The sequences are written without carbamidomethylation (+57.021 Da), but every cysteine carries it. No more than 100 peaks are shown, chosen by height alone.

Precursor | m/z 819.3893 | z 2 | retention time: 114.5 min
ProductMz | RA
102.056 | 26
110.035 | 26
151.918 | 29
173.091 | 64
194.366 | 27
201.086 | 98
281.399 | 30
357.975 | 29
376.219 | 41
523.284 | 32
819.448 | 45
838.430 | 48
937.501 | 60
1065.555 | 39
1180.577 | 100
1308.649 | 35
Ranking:
1. AEEGADGAVDTVFTQK (prob. 0.99)
Mods: none
Formula: C69H108N18O28
Error: +3.7 ppm
Intensity explained: 75%
Bond coverage: 8 of 15
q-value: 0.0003
Source protein: Uncharacterized protein (LOC112278034, A0A2K1ICH8)
Location: 51-66
Precursor neutral mass: 1636.764 Da
Residues the ladder does not order: A1-E2, G4-A5, G7-A8, D10-V12, T14-K16
Marked peaks: y11 (1180.577); b2 (201.086); a2 (173.091); y8 (937.501); y7 (838.430); y3 (376.219); y10 (1065.555); y13 (1308.649); y4 (523.284); imm(E) (102.056)

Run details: The sample was sourced from Physcomitrium patens. The study asks how loss of the plastid/mitochondrial glutathione reductase GR1 affects the moss proteome and redox balance. Wild-type background (redox sensor line) and gr1 knockout protonema were metabolically labelled with 15N and mixed, under low light or after 1 h of high light, with one label swap per light condition. Sample details: material: protonema; treatment: high light; time: 1 h; mixed genotypes: wild type background (plastid roGFP2 sensor line) and gr1 knockout. Digestion was done with trypsin. Fragmentation: HCD; instrument: Q Exactive.